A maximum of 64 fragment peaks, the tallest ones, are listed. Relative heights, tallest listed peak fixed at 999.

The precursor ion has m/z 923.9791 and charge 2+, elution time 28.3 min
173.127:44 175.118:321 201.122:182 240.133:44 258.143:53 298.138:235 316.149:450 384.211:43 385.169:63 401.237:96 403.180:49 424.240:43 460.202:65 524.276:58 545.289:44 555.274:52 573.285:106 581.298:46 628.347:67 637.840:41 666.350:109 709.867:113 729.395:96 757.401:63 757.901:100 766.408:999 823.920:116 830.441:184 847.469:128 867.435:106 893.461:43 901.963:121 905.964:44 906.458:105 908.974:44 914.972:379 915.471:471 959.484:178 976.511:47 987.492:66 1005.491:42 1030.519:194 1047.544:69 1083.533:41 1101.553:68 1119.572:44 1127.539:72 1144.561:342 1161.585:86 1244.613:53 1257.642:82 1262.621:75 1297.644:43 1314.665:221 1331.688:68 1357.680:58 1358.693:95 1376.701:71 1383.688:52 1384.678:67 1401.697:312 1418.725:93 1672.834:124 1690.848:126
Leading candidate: ISDISGLNAETTSNLRR (confidence 99%)
Calculated monoisotopic mass: 1845.9545 Da
Precursor mass error: -5.8 ppm
Matched intensity: 80%
Source protein: Large ribosomal subunit protein uL10 (rplJ, A5FIJ1)
Protein positions: 25-41
Species: Flavobacterium johnsoniae
Neutral mass: 1845.944 Da
Termini: one end was not made by the enzyme
Stretches of unproven order: T11-R16
Peak annotations: 173.13 a2, 175.12 y1, 201.12 b2, 240.13 int ISG-H2O, 258.14 int ISG, 298.14 b3-H2O, 316.15 b3, 403.18 int SDIS, 524.28 y9 2+, 545.29 a6, 555.27 b6-H2O, 573.29 b6, 581.30 y10 2+, 628.35 y5-NH3, 637.84 y11 2+, 666.35 y12 2+, 709.87 y13 2+, 729.40 y6-NH3, 757.40 y14-H2O 2+, 757.90 y14-NH3 2+, 766.41 y14 2+, 823.92 y15 2+, 830.44 y7-NH3, 847.47 y7, 867.44 y16 2+, 914.97 parent-H2O 2+, 915.47 parent-NH3 2+, 959.48 y8-NH3, 976.51 y8, 1030.52 y9-NH3, 1047.54 y9, 1083.53 b11-H2O, 1144.56 y10-NH3, 1161.59 y10, 1257.64 y11-NH3, 1314.67 y12-NH3, 1331.69 y12, 1401.70 y13-NH3, 1418.73 y13, 1672.83 b16

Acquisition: The sample was prepared from Flavobacterium johnsoniae UW101. Sample conditions: strain: UW101; material: soluble fraction; extract: SDS-PAGE gel bands, trypsin digest. The proteins were cleaved with trypsin. Source instrument: Orbitrap Fusion Lumos.